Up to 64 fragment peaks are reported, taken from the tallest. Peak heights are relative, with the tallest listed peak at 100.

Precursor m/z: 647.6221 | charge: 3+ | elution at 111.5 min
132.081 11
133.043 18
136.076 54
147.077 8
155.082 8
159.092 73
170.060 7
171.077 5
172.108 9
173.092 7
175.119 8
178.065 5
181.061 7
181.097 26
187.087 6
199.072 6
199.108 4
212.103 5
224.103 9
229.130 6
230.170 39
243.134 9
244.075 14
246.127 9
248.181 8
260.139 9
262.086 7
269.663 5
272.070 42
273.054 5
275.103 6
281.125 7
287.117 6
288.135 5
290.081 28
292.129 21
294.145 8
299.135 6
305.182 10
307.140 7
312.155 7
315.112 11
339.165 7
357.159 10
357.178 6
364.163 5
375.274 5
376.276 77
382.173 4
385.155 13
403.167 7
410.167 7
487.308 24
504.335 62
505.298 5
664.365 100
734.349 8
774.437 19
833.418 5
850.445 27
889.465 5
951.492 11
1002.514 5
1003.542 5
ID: EC(cam)IESGPGC(cam)TWC(cam)QK(tmt)
Est. probability: 99%
Other candidates: none
Modifications: carbamidomethylation on C2, carbamidomethylation on C9, carbamidomethylation on C12 and a TMT 6/10/11-plex tag on K14 | Formula: C77[13C]4H126N21[15N]O27S3 | Calculated monoisotopic mass: 1939.8429 Da | Share of listed intensity explained: 61% | Backbone bonds with an ion: 7 of 13 | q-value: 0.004 | Source protein: Integrin beta-2 (ITGB2, P05107) | Position in protein: 35-48 | Organism: Homo sapiens | Observed mass: 1939.844 Da | Residues the ladder does not order: E1-C2, E4-C9
What each peak is: 133.043: imm C(cam), 155.082: internal GP, 159.092: imm W, 212.103: internal GPG, 230.170: cleaved tag, 243.134: internal IE, 260.139: internal TW-CO, 262.086: a2, 272.070: b2-H2O, 288.135: internal TW, 290.081: b2, 299.135: internal SGPG, 315.112: internal PGC(cam), 376.276: y1, 385.155: b3-H2O, 403.167: b3, 487.308: y2-NH3, 504.335: y2, 664.365: y3, 833.418: y4-NH3, 850.445: y4, 951.492: y5

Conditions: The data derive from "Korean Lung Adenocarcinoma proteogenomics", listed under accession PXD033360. The material is from Homo sapiens. The sample: material: lung tissue; clinical group: never-smoker lung adenocarcinoma without EGFR or ALK alteration; extract: tryptic peptides, high-pH reversed-phase fraction, global proteome; fraction: 10. The protein sample was treated with trypsin for digestion. Data were collected with HCD fragmentation on Q Exactive.